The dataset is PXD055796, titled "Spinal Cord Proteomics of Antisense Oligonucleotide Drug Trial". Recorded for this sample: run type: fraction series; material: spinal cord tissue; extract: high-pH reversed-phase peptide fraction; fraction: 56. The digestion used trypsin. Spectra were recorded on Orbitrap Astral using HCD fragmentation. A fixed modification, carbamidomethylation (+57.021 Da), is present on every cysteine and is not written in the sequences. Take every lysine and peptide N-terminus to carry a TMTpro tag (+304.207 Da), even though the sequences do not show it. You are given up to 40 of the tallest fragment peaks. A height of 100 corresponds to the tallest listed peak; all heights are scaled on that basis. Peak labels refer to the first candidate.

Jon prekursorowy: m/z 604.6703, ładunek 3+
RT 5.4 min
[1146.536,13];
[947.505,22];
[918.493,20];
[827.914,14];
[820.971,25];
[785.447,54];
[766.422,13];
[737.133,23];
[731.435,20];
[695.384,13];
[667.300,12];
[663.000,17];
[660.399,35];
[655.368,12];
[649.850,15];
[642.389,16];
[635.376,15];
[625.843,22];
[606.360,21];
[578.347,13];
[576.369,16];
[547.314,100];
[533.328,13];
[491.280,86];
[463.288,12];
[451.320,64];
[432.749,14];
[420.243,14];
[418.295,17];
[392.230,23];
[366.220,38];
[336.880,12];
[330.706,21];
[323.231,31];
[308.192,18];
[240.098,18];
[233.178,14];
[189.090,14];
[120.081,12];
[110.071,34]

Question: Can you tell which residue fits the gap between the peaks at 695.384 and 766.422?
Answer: Subtraction gives 71.038, which matches the residue mass of alanine (A) (71.037).

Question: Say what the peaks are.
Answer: y1 +K = 451.320, y3 +DE = 695.384, y4 +A = 766.422, b3 +GAN = 547.314, b4 +I = 660.399, b5 +A = 731.435, b7 +SE = 947.505, b4-18 = 642.389

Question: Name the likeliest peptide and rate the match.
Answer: GANIASEVADEK
Est. probability: 99%

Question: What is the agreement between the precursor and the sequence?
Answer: We calculate m/z 604.6713, so the error is -1.7 ppm.